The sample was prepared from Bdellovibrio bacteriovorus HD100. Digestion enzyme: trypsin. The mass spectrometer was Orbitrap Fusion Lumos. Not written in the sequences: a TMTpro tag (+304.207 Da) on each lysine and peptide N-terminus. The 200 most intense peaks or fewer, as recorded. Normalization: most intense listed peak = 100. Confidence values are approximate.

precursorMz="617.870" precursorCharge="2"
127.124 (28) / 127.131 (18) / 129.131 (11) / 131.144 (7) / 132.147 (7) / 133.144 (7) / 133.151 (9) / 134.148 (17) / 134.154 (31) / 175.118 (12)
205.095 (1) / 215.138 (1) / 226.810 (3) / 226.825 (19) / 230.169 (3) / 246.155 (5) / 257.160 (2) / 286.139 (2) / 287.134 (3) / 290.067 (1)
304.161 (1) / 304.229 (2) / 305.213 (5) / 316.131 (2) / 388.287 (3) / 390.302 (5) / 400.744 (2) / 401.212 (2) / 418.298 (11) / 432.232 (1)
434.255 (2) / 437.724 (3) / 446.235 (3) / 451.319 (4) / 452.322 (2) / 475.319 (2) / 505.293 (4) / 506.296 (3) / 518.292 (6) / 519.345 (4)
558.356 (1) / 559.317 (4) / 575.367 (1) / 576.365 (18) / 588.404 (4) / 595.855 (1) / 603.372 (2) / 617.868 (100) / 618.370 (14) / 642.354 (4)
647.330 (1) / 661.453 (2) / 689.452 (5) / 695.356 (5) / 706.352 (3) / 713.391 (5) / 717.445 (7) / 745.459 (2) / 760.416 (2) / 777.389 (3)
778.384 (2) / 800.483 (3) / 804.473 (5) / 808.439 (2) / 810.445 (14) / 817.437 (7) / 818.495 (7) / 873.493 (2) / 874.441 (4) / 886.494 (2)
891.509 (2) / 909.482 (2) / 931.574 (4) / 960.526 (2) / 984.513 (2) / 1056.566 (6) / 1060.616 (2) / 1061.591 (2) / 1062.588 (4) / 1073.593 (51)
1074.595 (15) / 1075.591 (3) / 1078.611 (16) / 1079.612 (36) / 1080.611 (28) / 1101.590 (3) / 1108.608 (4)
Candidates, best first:
1. LGLETIER | firm, 99%
Mods: only the fixed ones
Elemental formula: C48[13C]7H96N12[15N]2O17
Calculated mass: 1233.7253 Da
Intensity explained: 50%
Cleavages seen: 7 of 7
Protein match: histidine kinase (Bd2843, Q6MJD6)
Protein positions: 219-226
Organism: Bdellovibrio bacteriovorus
Precursor neutral mass: 1233.725 Da
Stretches of unproven order: none
Annotation: 127.124 reporter ion, 127.131 reporter ion, 129.131 reporter ion, 131.144 reporter ion, 132.147 reporter ion, 133.144 reporter ion, 133.151 reporter ion, 134.148 reporter ion, 134.154 reporter ion, 175.118 y1, 287.134 y2-NH3, 304.161 y2, 305.213 whole tag, 390.302 a1, 418.298 b1, 475.319 b2, 518.292 y4, 588.404 b3, 617.868 precursor++, 618.370 precursor++ 13C, 647.330 y5, 689.452 a4, 717.445 b4, 760.416 y6, 800.483 b5-H2O, 817.437 y7, 818.495 b5, 931.574 b6, 1060.616 b7